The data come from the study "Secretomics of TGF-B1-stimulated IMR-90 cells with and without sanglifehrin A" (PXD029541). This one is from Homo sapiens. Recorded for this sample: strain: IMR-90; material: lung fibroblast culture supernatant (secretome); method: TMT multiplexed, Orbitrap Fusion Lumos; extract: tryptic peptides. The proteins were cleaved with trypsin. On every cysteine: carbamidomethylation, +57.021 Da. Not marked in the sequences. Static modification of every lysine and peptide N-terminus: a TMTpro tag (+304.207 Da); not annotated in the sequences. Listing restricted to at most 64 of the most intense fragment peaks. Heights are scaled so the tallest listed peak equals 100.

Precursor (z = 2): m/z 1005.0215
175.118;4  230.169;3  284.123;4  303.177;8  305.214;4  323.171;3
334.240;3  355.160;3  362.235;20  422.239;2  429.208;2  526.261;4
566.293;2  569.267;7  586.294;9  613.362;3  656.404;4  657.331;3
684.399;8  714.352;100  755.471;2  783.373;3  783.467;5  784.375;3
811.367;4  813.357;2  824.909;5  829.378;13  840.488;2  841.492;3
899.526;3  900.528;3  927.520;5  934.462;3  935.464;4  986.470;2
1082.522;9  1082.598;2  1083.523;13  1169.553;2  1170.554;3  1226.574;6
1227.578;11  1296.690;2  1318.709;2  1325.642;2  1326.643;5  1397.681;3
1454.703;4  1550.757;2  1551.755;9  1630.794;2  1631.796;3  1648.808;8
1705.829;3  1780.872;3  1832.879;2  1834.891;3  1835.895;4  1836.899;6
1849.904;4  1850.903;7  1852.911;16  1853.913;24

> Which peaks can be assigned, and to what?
{"175.118": "y1", "303.177": "y3", "586.294": "y6", "657.331": "y7", "714.352": "y8", "829.378": "y9", "1082.522": "y12", "1169.553": "y13", "1226.574": "y14", "1325.642": "y15", "1550.757": "y18", "362.235": "b1", "613.362": "b4", "684.399": "b5", "783.467": "b6", "840.488": "b7", "927.520": "b8", "569.267": "y6-17", "811.367": "y9-18", "334.240": "a1", "656.404": "a5", "755.471": "a6", "899.526": "a8", "284.123": "internal PGE", "323.171": "internal PPGA", "355.160": "internal APGE", "422.239": "internal PPGAV", "305.214": "tag ion", "900.528": "a8 isotope", "1170.554": "y13 isotope"}

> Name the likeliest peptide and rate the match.
GPPGAVGSPGVN[Deamidated]GAPGEAGR
Confidence in the match: secure, 99%

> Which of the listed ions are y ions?
y1, y3, y6, y7, y8, y9, y12, y13, y14, y15 and y18.